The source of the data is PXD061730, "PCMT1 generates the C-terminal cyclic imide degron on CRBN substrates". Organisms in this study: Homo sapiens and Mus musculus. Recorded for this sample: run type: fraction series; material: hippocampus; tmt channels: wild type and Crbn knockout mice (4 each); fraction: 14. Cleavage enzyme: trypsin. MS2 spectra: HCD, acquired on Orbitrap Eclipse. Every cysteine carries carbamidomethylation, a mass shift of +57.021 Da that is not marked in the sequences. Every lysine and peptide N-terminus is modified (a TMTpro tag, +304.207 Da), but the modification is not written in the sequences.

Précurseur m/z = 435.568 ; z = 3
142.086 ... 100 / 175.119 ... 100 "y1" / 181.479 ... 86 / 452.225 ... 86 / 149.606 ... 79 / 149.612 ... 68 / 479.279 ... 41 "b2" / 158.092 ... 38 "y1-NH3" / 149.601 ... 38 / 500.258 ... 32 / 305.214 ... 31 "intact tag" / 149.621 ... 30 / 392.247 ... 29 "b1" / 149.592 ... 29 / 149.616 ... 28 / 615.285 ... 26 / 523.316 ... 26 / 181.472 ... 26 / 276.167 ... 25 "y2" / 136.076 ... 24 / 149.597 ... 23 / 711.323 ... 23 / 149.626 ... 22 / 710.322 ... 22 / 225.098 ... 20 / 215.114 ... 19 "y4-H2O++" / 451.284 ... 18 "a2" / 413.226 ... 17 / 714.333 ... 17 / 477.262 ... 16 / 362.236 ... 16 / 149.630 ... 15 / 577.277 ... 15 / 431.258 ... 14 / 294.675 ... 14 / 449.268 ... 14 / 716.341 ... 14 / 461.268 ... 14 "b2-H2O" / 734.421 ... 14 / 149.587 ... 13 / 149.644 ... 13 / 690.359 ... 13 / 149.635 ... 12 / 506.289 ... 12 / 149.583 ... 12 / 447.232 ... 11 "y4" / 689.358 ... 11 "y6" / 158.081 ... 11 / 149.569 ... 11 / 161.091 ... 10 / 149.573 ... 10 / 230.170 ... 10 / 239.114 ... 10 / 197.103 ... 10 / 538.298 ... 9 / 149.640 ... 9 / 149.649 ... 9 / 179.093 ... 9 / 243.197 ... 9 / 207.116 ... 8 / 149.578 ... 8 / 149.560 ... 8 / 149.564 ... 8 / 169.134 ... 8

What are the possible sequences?
SSHLENGTR, firm, 98%

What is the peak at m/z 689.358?
For m/z 689.358, the assignment is y6: the last 6 residues (LENGTR), charge 1+.

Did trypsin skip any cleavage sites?
None were missed.